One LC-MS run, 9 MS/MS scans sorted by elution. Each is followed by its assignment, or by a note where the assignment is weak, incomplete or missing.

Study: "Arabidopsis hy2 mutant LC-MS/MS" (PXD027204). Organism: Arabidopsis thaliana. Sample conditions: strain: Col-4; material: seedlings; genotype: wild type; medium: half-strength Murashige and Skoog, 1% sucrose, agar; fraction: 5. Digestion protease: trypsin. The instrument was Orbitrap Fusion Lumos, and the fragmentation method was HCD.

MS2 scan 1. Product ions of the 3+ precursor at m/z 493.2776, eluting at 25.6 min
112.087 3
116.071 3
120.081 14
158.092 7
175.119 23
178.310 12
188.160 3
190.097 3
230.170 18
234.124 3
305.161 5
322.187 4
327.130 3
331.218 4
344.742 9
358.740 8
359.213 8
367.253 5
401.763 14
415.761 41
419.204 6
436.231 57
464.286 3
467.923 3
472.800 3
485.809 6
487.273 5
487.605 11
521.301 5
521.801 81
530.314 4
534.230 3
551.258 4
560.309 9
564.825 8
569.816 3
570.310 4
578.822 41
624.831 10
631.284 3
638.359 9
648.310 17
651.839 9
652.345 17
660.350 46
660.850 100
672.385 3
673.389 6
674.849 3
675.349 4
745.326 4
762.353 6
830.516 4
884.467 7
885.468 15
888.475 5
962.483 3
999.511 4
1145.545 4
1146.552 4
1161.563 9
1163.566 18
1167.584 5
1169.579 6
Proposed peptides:
- [+229.1629]-EK[+229.1629]NPDNFR 99%
Intensity explained: 52% | Observed mass: 1476.811 Da | Order taken from the database: none
Ions assigned: {"112.09": "imm(R-NH3)", "120.08": "imm(F)", "158.09": "y1-NH3+", "175.12": "y1+", "230.17": "intact tag", "305.16": "y2-NH3+", "322.19": "y2+", "327.13": "int. NPD", "331.22": "a1+", "358.74": "b2++", "359.21": "b1+", "415.76": "b3++", "419.20": "y3-NH3+", "436.23": "y3+", "464.29": "b4++", "487.27": "parent-H2O+++", "487.61": "parent-NH3+++", "521.80": "b5++", "534.23": "y4-NH3+", "551.26": "y4+", "560.31": "y7++", "569.82": "b6-H2O++", "570.31": "b6-NH3++", "578.82": "b6++", "631.28": "y5-NH3+", "648.31": "y5+", "745.33": "y6-NH3+", "762.35": "y6+", "830.52": "b3+"}

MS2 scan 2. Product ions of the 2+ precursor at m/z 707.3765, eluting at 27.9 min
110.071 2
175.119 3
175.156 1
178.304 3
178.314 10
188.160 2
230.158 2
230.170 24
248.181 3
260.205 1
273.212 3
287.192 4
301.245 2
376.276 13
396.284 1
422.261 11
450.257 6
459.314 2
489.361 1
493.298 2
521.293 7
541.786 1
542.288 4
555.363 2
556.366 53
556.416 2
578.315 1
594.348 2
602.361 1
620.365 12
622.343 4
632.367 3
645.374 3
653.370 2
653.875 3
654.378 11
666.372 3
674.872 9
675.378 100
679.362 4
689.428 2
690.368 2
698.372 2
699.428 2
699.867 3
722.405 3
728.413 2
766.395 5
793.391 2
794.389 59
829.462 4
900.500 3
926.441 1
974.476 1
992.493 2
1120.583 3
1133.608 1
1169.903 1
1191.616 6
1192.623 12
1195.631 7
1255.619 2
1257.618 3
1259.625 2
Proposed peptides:
- [+229.1629]-GYATGDPM[+15.9949]K[+229.1629] 99%
Intensity explained: 70% | Observed mass: 1412.738 Da | Order taken from the database: P7-M8
Ions assigned: {"230.17": "intact tag", "287.19": "b1+", "376.28": "y1+", "422.26": "a2+", "450.26": "b2+", "459.31": "y2-CH4SO+", "493.30": "a3+", "521.29": "b3+", "556.37": "y3-CH4SO+", "594.35": "a4+", "620.37": "y3+", "622.34": "b4+", "675.38": "parent-CH4SO++", "679.36": "b5+", "698.37": "parent-H2O++", "728.41": "y5-CH4SO+", "766.40": "a6+", "794.39": "b6+", "829.46": "y6-CH4SO+", "900.50": "y7-CH4SO+", "974.48": "b8-CH4SO+"}

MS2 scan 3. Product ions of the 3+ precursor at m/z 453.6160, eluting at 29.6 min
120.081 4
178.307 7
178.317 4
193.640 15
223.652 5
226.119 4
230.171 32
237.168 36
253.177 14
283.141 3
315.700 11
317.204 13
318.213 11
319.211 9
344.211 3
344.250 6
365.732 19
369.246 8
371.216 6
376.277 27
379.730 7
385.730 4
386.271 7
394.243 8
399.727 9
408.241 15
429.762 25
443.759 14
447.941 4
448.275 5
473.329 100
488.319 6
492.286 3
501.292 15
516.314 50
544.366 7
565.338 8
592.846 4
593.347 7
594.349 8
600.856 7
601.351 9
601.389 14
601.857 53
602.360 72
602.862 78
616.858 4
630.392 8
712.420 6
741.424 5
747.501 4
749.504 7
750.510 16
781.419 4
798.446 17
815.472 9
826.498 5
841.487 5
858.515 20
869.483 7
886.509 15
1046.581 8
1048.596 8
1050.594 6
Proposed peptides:
- [+229.1629]-RFPQGAPK[+229.1629] 99%
Intensity explained: 50% | Observed mass: 1357.826 Da | Order taken from the database: none
Ions assigned: {"120.08": "imm(F)", "193.64": "b1++", "226.12": "int. PQ", "230.17": "intact tag", "237.17": "y2++", "283.14": "int. PQG", "315.70": "b3++", "371.22": "b4-NH3++", "376.28": "y1+", "379.73": "b4++", "386.27": "b1+", "399.73": "b5-NH3++", "408.24": "b5++", "443.76": "b6++", "447.94": "parent-NH3+++", "448.28": "parent-NH3+++ 13C", "473.33": "y2+", "492.29": "b7++", "516.31": "b2-NH3+", "544.37": "y3+", "601.39": "y4+", "630.39": "b3+", "712.42": "y5-NH3+", "741.42": "b4-NH3+", "798.45": "b5-NH3+", "815.47": "b5+", "826.50": "y6+", "858.52": "a6+", "869.48": "b6-NH3+", "886.51": "b6+"}

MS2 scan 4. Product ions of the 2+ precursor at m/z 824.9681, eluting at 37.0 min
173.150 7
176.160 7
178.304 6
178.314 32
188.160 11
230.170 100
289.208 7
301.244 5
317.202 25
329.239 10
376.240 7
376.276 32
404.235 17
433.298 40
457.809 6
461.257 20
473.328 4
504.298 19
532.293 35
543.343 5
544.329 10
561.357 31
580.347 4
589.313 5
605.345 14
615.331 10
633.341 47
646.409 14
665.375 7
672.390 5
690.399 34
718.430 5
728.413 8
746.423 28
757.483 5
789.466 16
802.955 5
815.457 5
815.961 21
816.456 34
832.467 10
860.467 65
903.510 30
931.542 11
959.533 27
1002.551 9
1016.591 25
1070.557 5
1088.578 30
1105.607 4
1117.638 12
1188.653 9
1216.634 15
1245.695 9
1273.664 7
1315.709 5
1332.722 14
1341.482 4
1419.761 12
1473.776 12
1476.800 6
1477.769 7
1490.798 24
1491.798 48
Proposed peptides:
- [+229.1629]-SSGATLNVEQGK[+229.1629] 99%
Intensity explained: 75% | Observed mass: 1647.922 Da | Order taken from the database: none
Ions assigned: {"230.17": "intact tag", "289.21": "a1+", "317.20": "b1+", "376.24": "a2+", "376.28": "y1+", "404.24": "b2+", "433.30": "y2+", "461.26": "b3+", "504.30": "a4+", "532.29": "b4+", "543.34": "y3-H2O+", "544.33": "y3-NH3+", "561.36": "y3+", "605.35": "a5+", "615.33": "b5-H2O+", "633.34": "b5+", "672.39": "y4-H2O+", "690.40": "y4+", "718.43": "a6+", "728.41": "b6-H2O+", "746.42": "b6+", "789.47": "y5+", "815.96": "parent-H2O++", "816.46": "parent-NH3++", "832.47": "a7+", "860.47": "b7+", "903.51": "y6+", "931.54": "a8+", "959.53": "b8+", "1016.59": "y7+", "1088.58": "b9+", "1117.64": "y8+", "1216.63": "b10+", "1245.70": "y10+", "1273.66": "b11+", "1315.71": "y11-NH3+", "1332.72": "y11+"}

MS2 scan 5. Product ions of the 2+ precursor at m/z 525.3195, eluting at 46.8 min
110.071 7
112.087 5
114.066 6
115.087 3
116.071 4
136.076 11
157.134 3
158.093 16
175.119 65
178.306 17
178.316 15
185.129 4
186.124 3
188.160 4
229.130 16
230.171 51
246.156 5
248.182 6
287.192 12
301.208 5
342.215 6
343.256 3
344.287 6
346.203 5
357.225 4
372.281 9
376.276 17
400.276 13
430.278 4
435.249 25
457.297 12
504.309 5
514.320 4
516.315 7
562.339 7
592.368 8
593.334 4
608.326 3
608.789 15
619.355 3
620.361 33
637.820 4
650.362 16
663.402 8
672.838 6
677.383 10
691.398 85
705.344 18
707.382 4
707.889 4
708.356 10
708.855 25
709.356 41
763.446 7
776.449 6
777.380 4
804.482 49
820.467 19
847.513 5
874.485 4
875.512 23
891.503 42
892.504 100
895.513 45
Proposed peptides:
- [+229.1629]-GIGYALAR 99%
Intensity explained: 47% | Observed mass: 1048.624 Da | Order taken from the database: none
Ions assigned: {"112.09": "imm(R-NH3)", "136.08": "imm(Y)", "158.09": "y1-NH3+", "175.12": "y1+", "229.13": "y2-NH3+", "230.17": "intact tag", "246.16": "y2+", "287.19": "b1+", "342.22": "y3-NH3+", "372.28": "a2+", "400.28": "b2+", "430.28": "y4+", "457.30": "b3+", "516.32": "parent-H2O++", "592.37": "a4+", "620.36": "b4+", "650.36": "y6+", "663.40": "a5+", "691.40": "b5+", "763.45": "y7+", "804.48": "b6+", "875.51": "b7+"}

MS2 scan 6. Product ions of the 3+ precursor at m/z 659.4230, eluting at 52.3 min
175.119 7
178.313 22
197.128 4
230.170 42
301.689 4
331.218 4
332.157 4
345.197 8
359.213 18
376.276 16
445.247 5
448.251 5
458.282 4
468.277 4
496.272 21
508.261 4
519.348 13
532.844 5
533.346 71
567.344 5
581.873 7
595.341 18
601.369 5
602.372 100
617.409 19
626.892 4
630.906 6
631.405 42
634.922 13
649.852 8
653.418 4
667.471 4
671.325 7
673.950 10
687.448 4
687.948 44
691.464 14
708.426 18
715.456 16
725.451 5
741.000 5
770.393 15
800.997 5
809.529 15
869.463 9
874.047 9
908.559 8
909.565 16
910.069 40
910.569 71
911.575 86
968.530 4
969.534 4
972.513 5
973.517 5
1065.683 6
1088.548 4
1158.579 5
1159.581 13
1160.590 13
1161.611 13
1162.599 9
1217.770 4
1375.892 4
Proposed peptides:
- [+229.1629]-EHVIK[+229.1629]PVIPEK[+229.1629] 99%
Intensity explained: 60% | Observed mass: 1975.247 Da | Order taken from the database: P9-E10
Ions assigned: {"197.13": "int. PV", "230.17": "intact tag", "301.69": "y3++", "331.22": "a1+", "359.21": "b1+", "376.28": "y1+", "468.28": "a2+", "496.27": "b2+", "533.35": "b5++", "567.34": "a3+", "581.87": "b6++", "595.34": "b3+", "602.37": "y3+", "631.41": "b7++", "634.92": "y7++", "653.42": "parent-H2O+++", "667.47": "int. VIK[+229.1629]P", "687.95": "b8++", "691.46": "y8++", "708.43": "b4+", "715.46": "y4+", "741.00": "y9++", "801.00": "b10++", "809.53": "y10++", "911.58": "y6+", "1065.68": "b5+"}
Apparently also in the isolation window: [+229.1629]-DYYVVVSSR (2+), giving y1+ 175.12, y4+ 448.25, b2+ 508.26, b3+ 671.33, b4+ 770.39, b5+ 869.46, b6+ 968.53, y8+ 972.51

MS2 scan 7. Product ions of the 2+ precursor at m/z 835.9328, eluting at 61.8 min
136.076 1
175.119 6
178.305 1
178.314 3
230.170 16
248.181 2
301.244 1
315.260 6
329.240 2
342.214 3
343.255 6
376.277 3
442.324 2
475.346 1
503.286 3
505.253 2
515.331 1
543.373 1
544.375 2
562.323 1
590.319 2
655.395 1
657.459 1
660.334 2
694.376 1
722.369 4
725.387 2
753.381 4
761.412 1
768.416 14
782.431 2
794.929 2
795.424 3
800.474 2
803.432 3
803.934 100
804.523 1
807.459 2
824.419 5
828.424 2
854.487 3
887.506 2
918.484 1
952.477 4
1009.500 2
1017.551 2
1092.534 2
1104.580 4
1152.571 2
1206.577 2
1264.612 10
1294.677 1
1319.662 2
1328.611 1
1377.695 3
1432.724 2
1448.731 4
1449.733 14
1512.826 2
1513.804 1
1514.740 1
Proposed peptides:
- [+229.1629]-IC[+57.0215]SYAQGM[+15.9949]NLLR 60%
- [+229.1629]-IC[+57.0215]SYAQGM[+15.9949]NLIR 40%
The sequence fits with Ile and with Leu.
Observed mass: 1669.851 Da
Ions assigned for the first candidate: {"136.08": "imm(Y)", "175.12": "y1+", "230.17": "intact tag", "315.26": "a1+", "343.26": "b1+", "503.29": "b2+", "515.33": "y4+", "562.32": "a3+", "590.32": "b3+", "725.39": "a4+", "753.38": "b4+", "803.93": "parent-CH4SO++", "824.42": "b5+", "854.49": "y8-CH4SO+", "918.48": "y8+", "952.48": "b6+", "1009.50": "b7+", "1017.55": "y9-CH4SO+", "1092.53": "b8-CH4SO+", "1104.58": "y10-CH4SO+", "1206.58": "b9-CH4SO+", "1264.61": "y11-CH4SO+", "1319.66": "b10-CH4SO+", "1328.61": "y11+"}

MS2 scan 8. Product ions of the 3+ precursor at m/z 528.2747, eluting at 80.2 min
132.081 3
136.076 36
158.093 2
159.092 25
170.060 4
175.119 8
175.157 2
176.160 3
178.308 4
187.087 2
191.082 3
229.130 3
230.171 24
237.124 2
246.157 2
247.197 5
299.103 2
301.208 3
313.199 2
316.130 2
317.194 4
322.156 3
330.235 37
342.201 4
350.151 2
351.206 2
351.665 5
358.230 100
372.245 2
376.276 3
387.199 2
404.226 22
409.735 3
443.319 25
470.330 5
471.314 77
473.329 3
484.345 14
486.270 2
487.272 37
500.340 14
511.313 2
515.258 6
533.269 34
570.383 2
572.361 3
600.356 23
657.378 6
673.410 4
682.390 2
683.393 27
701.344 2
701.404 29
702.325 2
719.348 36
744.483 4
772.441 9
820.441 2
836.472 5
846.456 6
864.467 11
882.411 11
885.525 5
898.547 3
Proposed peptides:
- [+229.1629]-AADLTYWESAAR 99%
Intensity explained: 52% | Observed mass: 1581.802 Da | Order taken from the database: none
Ions assigned: {"136.08": "imm(Y)", "158.09": "y1-NH3+", "159.09": "imm(W)", "175.12": "y1+", "229.13": "y2-NH3+", "230.17": "intact tag", "246.16": "y2+", "301.21": "b1+", "316.13": "int. WE", "317.19": "y3+", "322.16": "int. YW-CO", "350.15": "int. YW", "351.67": "y6-NH3++", "372.25": "b2+", "387.20": "y4-NH3+", "404.23": "y4+", "487.27": "b3+", "515.26": "y5-H2O+", "533.27": "y5+", "572.36": "a4+", "600.36": "b4+", "673.41": "a5+", "683.39": "b5-H2O+", "701.34": "y6-H2O+", "701.40": "b5+", "702.33": "y6-NH3+", "719.35": "y6+", "836.47": "a6+", "846.46": "b6-H2O+", "864.47": "b6+", "882.41": "y7+"}

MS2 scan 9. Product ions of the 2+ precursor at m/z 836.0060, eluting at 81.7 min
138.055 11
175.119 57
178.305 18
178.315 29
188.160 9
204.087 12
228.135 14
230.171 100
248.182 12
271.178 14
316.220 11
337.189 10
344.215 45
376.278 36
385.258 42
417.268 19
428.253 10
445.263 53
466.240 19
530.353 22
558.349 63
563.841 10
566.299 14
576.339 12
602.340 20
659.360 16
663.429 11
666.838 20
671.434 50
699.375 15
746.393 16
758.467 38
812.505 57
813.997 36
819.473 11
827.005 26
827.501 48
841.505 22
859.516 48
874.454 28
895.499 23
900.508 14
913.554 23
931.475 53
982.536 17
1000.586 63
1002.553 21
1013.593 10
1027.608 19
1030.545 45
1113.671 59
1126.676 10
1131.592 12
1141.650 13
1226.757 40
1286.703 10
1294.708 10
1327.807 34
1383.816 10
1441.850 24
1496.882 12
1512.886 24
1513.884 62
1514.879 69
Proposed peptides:
- [+229.1629]-NTLLSTPAVSAVIR 99%
Intensity explained: 52% | Observed mass: 1669.997 Da | Order taken from the database: P7-A8, S10-V12
Ions assigned: {"175.12": "y1+", "230.17": "intact tag", "271.18": "y2-NH3+", "316.22": "a1+", "344.22": "b1+", "417.27": "a2+", "445.26": "b2+", "530.35": "a3+", "558.35": "b3+", "671.43": "b4+", "758.47": "b5+", "812.51": "y8+", "827.01": "parent-H2O++", "827.50": "parent-NH3++", "841.51": "b6-H2O+", "859.52": "b6+", "913.55": "y9+", "1000.59": "y10+", "1027.61": "b8+", "1113.67": "y11+", "1126.68": "b9+", "1226.76": "y12+", "1327.81": "y13+", "1383.82": "b12+"}